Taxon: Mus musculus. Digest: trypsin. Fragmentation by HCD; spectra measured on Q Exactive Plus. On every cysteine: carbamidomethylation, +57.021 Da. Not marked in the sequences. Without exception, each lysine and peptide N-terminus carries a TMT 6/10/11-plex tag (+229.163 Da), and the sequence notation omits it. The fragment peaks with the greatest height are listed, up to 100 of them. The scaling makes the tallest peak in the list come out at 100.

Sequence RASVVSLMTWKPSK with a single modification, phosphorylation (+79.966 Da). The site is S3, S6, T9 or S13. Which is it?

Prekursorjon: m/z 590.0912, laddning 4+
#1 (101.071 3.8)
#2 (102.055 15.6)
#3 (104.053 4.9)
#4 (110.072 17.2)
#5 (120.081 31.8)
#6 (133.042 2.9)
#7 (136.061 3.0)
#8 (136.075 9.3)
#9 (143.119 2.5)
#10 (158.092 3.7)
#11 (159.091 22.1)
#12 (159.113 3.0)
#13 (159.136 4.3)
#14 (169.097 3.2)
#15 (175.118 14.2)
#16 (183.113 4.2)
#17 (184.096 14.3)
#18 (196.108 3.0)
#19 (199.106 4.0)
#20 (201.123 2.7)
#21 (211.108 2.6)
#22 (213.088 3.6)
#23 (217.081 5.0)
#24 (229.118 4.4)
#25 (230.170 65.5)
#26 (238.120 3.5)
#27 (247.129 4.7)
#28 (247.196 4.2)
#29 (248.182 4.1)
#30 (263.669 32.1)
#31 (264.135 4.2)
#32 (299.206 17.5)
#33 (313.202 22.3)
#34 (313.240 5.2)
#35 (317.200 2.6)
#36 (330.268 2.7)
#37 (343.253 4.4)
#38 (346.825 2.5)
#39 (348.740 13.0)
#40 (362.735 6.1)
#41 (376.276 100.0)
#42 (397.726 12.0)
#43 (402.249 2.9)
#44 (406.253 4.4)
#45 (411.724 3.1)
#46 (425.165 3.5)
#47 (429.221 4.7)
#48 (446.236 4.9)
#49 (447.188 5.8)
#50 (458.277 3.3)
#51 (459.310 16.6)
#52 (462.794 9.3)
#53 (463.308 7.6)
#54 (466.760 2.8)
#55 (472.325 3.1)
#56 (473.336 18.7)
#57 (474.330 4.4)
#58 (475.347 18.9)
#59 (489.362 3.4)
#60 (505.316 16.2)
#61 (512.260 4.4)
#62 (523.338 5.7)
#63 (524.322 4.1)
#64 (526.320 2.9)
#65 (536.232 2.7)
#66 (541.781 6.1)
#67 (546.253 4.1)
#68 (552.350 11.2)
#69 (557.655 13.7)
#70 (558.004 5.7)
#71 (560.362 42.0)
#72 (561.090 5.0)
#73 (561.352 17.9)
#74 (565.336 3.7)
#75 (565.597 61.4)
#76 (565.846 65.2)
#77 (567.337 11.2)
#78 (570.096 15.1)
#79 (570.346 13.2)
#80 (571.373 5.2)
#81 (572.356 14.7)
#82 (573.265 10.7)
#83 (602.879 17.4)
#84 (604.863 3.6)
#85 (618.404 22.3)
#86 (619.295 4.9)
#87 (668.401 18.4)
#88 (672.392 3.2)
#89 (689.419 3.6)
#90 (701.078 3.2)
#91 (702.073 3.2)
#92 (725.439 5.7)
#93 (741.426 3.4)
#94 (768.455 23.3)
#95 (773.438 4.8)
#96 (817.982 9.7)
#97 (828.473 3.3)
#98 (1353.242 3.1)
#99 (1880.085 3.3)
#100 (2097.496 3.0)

The ion evidence from b(5)++ at 411.724, y(9)++ at 768.455 and y(10)++ at 817.982 matches a modified S3 and not a modification on S6. The evidence from y(6)++ at 602.879, y(7)++ at 668.401 and y(9)++ at 768.455 fits S3 and not T9. The observation of y(3) at 560.362, y(7)++ at 668.401 and y(9)++ at 768.455 is consistent with S3 and inconsistent with S13. S3 is the modified position, so the peptide reads RAS[+79.9663]VVSLMTWKPSK.

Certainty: 99%
Annotated peaks:
m/z 104.053: imm(M)
m/z 159.091: imm(W)
m/z 230.170: whole tag
m/z 263.669: b(3)-H3PO4++
m/z 313.202: b(4)-H3PO4++
m/z 362.735: b(5)-H3PO4++
m/z 376.276: y(1)
m/z 402.249: y(6)+++
m/z 406.253: b(6)-H3PO4++
m/z 411.724: b(5)++
m/z 446.236: b(6)-H2O++
m/z 459.310: y(4)++
m/z 462.794: b(7)-H3PO4++
m/z 463.308: y(2)
m/z 526.320: b(3)-H3PO4
m/z 552.350: y(5)++
m/z 560.362: y(3)
m/z 565.597: parent-H3PO4++++
m/z 565.846: parent-H3PO4++++ 13C
m/z 602.879: y(6)++
m/z 668.401: y(7)++
m/z 768.455: y(9)++
m/z 817.982: y(10)++